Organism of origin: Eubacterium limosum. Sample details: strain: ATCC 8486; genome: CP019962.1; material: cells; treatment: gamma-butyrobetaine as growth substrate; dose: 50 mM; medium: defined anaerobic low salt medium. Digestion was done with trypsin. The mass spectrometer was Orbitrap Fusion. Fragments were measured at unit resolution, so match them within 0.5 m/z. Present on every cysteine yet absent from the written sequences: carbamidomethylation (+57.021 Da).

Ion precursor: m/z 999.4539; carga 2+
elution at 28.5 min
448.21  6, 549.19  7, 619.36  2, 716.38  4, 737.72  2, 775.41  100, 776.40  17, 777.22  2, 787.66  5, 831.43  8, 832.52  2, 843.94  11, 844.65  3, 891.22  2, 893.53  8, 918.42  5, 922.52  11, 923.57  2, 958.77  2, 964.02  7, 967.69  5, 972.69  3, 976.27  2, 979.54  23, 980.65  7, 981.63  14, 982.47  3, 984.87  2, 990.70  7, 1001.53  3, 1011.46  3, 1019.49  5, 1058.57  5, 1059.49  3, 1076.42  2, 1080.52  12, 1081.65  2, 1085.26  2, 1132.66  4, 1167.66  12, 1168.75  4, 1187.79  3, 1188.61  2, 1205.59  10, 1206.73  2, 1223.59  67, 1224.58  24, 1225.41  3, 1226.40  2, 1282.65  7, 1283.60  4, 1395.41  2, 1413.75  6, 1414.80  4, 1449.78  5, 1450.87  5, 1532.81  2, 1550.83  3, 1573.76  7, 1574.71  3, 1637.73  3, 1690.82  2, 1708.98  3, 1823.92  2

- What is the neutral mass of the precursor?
  Mass (neutral) 1996.893 Da, computed as (m/z − 1.00728) × 2.

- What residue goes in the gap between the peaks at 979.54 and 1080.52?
  Subtraction gives 100.98, which matches the residue mass of threonine (T) (101.05).

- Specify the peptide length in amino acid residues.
  18 residues long.

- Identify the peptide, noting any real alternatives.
  IVVLCMDSTGM[+15.9949]PETSADR
Confidence in the match: high, 99%

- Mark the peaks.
  448.21 (y4), 549.19 (y5), 716.38 (b6), 775.41 (y7), 776.40 (y7 M+1), 831.43 (b7), 832.52 (b7 M+1), 843.94 (y15²⁺), 893.53 (y16²⁺), 918.42 (b8), 922.52 (y8), 923.57 (y8 M+1), 979.54 (y9), 980.65 (y9 M+1), 990.70 (p-H2O²⁺), 1001.53 (b9-H2O), 1019.49 (b9), 1058.57 (b10-H2O), 1059.49 (b10-H2O M+1), 1076.42 (b10), 1080.52 (y10), 1081.65 (y10 M+1), 1167.66 (y11), 1168.75 (y11 M+1), 1205.59 (b11-H2O), 1206.73 (b11-H2O M+1), 1223.59 (b11), 1224.58 (b11 M+1), 1282.65 (y12), 1283.60 (y12 M+1), 1413.75 (y13), 1414.80 (y13 M+1), 1449.78 (b13), 1450.87 (b13 M+1), 1532.81 (b14-H2O), 1550.83 (b14), 1573.76 (y14), 1574.71 (y14 M+1), 1637.73 (b15), 1690.82 (b16-H2O), 1708.98 (b16), 1823.92 (b17)